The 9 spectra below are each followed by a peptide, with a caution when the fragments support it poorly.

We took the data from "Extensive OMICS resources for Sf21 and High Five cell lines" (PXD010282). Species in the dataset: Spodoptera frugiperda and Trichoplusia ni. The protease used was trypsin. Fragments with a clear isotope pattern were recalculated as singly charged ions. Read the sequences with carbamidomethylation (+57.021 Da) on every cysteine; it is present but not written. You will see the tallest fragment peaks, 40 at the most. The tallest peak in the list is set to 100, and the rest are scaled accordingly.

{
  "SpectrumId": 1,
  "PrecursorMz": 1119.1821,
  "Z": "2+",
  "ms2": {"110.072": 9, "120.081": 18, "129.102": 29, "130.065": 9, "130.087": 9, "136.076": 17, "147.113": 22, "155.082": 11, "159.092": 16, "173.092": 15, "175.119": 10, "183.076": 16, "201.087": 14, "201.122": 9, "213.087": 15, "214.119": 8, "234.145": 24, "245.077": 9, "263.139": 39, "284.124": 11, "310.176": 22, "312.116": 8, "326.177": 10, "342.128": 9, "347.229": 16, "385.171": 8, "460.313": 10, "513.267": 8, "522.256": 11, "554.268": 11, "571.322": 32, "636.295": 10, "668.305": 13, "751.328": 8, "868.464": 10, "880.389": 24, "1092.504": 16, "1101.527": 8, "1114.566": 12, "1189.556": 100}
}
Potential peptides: no peptide assigned

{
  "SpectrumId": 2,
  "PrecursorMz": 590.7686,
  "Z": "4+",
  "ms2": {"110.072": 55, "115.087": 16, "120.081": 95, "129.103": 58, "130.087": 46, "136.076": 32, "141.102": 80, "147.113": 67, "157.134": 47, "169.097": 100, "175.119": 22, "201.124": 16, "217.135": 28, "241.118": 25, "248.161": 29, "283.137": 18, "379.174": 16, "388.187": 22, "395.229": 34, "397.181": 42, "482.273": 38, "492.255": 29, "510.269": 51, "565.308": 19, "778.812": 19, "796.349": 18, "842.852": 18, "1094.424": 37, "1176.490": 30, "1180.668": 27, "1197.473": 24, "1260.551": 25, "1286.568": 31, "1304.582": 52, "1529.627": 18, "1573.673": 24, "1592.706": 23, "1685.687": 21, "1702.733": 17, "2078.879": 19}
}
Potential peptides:
1. RSCNRNWCGLNEHQLCAGK, probability 60%
Annotation: 110.07: immonium H | 129.10: y(1)-18 | 130.09: y(1)-17 | 147.11: y(1) | 842.85: b(13)^2 | 1286.57: b(10)-18 | 1304.58: b(10) | 1529.63: b(12)-18

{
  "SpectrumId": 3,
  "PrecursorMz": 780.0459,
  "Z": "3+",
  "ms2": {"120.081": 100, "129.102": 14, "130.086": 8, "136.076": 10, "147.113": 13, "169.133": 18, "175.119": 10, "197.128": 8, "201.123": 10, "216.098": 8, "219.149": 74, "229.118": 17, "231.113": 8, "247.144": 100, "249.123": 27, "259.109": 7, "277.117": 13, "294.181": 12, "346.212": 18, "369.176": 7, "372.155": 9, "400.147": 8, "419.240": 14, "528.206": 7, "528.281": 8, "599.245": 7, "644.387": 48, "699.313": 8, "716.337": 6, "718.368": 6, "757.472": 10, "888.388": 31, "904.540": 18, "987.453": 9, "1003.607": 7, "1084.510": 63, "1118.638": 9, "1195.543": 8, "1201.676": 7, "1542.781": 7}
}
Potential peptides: no reliable match

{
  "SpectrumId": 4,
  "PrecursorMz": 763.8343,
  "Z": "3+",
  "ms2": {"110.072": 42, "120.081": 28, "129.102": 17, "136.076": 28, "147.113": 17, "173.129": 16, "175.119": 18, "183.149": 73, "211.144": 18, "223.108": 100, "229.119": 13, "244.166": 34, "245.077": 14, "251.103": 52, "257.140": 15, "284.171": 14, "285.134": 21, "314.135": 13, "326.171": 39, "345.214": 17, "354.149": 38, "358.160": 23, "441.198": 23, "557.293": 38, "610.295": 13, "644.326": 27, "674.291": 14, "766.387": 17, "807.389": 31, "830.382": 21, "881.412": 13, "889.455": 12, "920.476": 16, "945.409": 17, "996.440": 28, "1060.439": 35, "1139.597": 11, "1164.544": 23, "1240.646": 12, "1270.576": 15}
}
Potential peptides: no confident match

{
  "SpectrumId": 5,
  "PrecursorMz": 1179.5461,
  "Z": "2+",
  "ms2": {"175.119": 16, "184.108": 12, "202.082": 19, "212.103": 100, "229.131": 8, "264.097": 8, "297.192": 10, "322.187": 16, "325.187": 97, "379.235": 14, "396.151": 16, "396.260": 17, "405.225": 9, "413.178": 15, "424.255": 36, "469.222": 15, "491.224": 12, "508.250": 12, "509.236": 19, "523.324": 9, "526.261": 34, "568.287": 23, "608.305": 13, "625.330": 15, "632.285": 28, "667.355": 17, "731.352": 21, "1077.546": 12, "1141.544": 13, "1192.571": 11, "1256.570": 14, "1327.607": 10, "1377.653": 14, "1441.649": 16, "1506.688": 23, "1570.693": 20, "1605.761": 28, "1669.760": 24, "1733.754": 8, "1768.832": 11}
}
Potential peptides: unidentified

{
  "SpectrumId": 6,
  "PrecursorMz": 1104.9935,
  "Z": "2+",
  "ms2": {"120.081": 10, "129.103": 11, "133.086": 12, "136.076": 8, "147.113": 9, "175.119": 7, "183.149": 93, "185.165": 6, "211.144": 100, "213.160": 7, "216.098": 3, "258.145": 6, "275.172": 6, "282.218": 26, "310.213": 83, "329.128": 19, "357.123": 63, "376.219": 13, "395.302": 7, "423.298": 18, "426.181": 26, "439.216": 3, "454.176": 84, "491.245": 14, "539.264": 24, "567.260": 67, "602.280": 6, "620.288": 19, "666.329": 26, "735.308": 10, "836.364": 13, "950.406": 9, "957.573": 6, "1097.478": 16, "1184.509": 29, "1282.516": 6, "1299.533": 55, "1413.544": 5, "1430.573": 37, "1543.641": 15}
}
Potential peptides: not identified

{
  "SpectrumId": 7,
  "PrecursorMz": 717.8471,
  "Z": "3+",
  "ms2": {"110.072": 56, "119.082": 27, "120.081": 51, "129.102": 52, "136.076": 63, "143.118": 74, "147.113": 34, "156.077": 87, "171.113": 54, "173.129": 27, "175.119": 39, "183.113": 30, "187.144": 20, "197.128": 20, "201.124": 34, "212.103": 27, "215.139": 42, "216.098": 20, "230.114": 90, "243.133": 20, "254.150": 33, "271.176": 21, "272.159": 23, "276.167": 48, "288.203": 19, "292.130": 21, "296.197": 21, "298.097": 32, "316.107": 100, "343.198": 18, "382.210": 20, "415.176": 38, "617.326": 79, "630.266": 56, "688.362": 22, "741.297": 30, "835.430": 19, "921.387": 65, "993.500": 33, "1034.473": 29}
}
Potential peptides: no confident match

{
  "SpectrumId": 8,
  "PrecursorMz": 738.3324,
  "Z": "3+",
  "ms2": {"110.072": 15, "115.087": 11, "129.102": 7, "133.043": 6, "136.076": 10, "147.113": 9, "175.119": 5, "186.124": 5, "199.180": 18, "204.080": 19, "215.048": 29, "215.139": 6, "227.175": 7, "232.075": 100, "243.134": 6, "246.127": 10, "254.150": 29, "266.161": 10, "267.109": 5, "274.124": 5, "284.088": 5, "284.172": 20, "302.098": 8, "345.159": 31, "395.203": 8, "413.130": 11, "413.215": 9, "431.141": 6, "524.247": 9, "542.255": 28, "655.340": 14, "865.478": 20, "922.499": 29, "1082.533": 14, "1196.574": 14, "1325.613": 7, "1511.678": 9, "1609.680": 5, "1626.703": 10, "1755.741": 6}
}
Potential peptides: unknown

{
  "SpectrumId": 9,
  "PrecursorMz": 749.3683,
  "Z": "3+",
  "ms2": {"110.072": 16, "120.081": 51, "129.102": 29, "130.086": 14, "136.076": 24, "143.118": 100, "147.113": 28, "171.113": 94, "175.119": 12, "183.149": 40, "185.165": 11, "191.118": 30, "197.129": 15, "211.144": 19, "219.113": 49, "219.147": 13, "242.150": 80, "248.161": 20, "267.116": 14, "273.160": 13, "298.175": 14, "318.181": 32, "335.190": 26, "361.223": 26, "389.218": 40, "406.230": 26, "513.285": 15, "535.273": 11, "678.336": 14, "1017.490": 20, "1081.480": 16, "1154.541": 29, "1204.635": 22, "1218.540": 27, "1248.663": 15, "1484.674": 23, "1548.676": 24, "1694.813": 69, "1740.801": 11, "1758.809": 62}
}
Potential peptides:
1. GVALFM[+15.9949]NTSSERLGIAFCEK, probability 30%
2. KYHKSSGDNSSDDDIVIHTK, probability 10%
More than one sequence is compatible with the scan.
Annotation (first sequence): 120.08: immonium F | 129.10: a(2) | 130.09: y(1)-17 | 147.11: y(1) | 1204.64: y(10)-18 | 1694.81: y(15)-64 | 1740.80: y(15)-18 | 1758.81: y(15)